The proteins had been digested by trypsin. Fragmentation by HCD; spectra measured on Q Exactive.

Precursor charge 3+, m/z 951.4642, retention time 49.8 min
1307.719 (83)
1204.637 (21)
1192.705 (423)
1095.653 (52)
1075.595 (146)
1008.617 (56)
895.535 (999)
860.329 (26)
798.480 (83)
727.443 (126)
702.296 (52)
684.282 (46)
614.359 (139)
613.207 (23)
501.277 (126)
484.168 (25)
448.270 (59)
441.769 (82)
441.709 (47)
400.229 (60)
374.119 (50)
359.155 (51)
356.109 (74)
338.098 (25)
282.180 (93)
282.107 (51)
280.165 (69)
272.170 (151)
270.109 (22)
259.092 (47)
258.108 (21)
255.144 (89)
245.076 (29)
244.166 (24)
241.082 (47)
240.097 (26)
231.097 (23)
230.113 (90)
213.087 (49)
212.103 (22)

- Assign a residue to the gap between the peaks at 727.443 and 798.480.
  Subtraction gives 71.037, which matches the residue mass of alanine (A) (71.037).

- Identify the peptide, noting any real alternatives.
  TQEQDEEVGLGTEEDPSLPALLTQPR
Estimated confidence: 99%

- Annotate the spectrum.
  272.170 (y2); 400.229 (y3); 501.277 (y4); 614.359 (y5); 727.443 (y6); 798.480 (y7); 895.535 (y8); 448.270 (y8²⁺); 1008.617 (y9); 1095.653 (y10); 1192.705 (y11); 1307.719 (y12); 230.113 (b2); 359.155 (b3); 860.329 (b7); 255.144 (y2-NH3); 212.103 (b2-H2O); 213.087 (b2-NH3); 231.097 (internal TE); 240.097 (internal QE-H2O); 241.082 (internal EE-H2O); 245.076 (internal DE); 258.108 (internal QE); 259.092 (internal EE); 282.180 (internal LPA); 356.109 (internal DEE-H2O); 374.119 (internal DEE)

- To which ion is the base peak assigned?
  The signal at m/z 895.535 corresponds to y8, namely the last 8 residues (PALLTQPR), charge 1+.